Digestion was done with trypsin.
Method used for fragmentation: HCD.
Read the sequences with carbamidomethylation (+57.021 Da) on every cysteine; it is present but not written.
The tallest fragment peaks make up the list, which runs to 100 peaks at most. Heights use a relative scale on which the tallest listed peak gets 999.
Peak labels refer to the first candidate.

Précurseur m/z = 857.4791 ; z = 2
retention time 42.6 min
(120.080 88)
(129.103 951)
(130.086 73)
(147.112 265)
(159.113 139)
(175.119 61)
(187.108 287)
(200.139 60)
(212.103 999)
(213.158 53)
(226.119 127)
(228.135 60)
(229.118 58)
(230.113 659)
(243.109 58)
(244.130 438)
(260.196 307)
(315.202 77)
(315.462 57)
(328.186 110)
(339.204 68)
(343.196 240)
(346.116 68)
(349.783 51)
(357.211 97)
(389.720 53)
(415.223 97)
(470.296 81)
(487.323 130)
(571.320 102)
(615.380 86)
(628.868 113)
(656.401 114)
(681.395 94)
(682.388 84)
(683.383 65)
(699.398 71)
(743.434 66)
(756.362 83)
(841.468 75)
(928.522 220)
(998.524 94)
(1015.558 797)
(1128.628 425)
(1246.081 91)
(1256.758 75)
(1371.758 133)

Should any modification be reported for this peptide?
Yes, it has carbamylation on the N-terminus.

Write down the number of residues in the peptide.
Peptide length = 15 residues.

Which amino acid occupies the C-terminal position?
Lysine, i.e. K.

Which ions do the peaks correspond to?
y1 = 147.112 | y2 = 260.196 | y4 = 487.323 | y5 = 615.380 | y6 = 743.434 | y8 = 928.522 | y9 = 1015.558 | y10 = 1128.628 | y11++ = 628.868 | y12 = 1371.758 | b2 = 230.113 | b3 = 343.196 | b6 = 699.398 | y1-H2O = 129.103 | y1-NH3 = 130.086 | y4-NH3 = 470.296 | y9-NH3 = 998.524 | b2-H2O = 212.103 | b6-H2O = 681.395 | a3 = 315.202 | NI-CO internal = 200.139 | VL internal = 213.158 | NI internal = 228.135 | LD internal = 229.118 | NQ internal = 243.109 | DK internal = 244.130 | VLD internal = 328.186 | LDK internal = 357.211

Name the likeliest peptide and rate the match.
(carb)-SVLDKLSANQQNILK
How sure: 99%
Runners-up: none close

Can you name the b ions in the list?
b2, b3 and b6.

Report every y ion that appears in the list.
y1, y2, y4, y5, y6, y8, y9, y10, y11 and y12.

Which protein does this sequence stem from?
Transmembrane protein 33 (TMEM33, P57088), residues 144 to 158.

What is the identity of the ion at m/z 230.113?
The ion observed at m/z 230.113 is b2. It represents the first 2 residues (SV), charge 1+.